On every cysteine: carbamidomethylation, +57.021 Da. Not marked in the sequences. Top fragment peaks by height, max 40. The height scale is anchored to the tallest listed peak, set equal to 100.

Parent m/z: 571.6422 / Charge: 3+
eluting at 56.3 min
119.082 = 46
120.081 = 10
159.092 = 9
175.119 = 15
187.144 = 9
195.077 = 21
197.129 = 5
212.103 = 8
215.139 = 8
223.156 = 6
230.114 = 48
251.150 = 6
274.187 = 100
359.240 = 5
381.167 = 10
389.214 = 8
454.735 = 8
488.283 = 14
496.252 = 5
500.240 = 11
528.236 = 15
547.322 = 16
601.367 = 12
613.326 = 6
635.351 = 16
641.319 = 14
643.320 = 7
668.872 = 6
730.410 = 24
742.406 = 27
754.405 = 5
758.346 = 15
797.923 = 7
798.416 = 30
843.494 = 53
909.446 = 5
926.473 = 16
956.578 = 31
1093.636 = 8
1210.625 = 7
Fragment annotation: 120.081 [imm(F)] | 159.092 [imm(W)] | 175.119 [y1] | 212.103 [b2-H2O] | 223.156 [int. HI-CO] | 230.114 [b2] | 251.150 [int. HI] | 274.187 [y2] | 381.167 [int. GWH] | 389.214 [y3] | 488.283 [y4] | 528.236 [int. FGWH] | 547.322 [y9^2] | 601.367 [y5] | 613.326 [b10^2] | 668.872 [y11^2] | 730.410 [y6] | 742.406 [y12^2] | 797.923 [y13-NH3^2] | 843.494 [y7] | 956.578 [y8] | 1093.636 [y9]
Proposed sequence: TQFGWHIIELVDVR (prob. 99%)
Modifications: none | Formula: C80H121N21O21 | Mass error: +0.1 ppm | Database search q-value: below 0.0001 | Organism: Cupriavidus necator | Neutral mass: 1711.905 Da | Residues the ladder does not order: T1-Q2, G4-W5

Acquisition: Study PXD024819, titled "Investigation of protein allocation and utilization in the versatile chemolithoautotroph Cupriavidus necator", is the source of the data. The sample comes from Cupriavidus necator H16. The sample: strain: H16 (DSM 428); genome: GCA_000009285.2; material: whole cells; setting: chemostat steady state; medium: minimal medium, ammonium limitation (fructose carbon source); dilution rate: 0.20 per hour. enzyme=trypsin. Instrument: Q Exactive HF (fragmentation by HCD).